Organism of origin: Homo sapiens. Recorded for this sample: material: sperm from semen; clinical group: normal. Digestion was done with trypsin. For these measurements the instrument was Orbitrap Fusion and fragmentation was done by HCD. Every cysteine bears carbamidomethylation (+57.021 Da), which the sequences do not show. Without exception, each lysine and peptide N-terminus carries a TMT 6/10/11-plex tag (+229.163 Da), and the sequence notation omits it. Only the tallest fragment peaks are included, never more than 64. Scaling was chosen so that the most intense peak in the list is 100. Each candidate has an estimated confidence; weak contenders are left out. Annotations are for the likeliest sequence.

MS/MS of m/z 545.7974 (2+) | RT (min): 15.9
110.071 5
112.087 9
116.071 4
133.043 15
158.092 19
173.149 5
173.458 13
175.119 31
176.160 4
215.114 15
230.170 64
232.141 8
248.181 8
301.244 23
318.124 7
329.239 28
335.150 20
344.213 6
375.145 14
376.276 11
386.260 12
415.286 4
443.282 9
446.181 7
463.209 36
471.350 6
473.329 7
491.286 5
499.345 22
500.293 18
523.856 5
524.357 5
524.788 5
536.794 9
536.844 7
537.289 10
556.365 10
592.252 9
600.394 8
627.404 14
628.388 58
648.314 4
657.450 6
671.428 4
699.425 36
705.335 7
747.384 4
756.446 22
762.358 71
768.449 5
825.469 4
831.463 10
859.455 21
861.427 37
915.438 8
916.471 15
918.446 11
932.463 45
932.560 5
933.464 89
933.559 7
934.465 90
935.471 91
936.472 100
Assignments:
175.119 y1 +R
232.141 y2 +G
463.209 y4 +AC
592.252 y5 +E
705.335 y6 +L
762.358 y7 +G
329.239 b1 +V
386.260 b2 +G
499.345 b3 +L
628.388 b4 +E
699.425 b5 +A
859.455 b6 +C
916.471 b7 +G
158.092 y1-NH3
215.114 y2-NH3
375.145 y3-NH3
446.181 y4-NH3
301.244 a1
471.350 a3
600.394 a4
671.428 a5
831.463 a6
536.794 parent-H2O++
537.289 parent-NH3++
112.087 imm. R-NH3
133.043 imm. C(cam)
230.170 cleaved tag
Leading candidate: VGLEACGR, 0.99
PTMs: only the fixed ones
Monoisotopic mass: 1089.5804 Da
Intensity explained: 45%
Backbone bonds with an ion: 7 of 7
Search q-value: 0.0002
Source protein: Tripartite motif-containing protein 42 (TRIM42, Q8IWZ5)
Residues: 551-558
Taxon: Homo sapiens
Observed mass: 1089.580 Da
Order taken from the database: none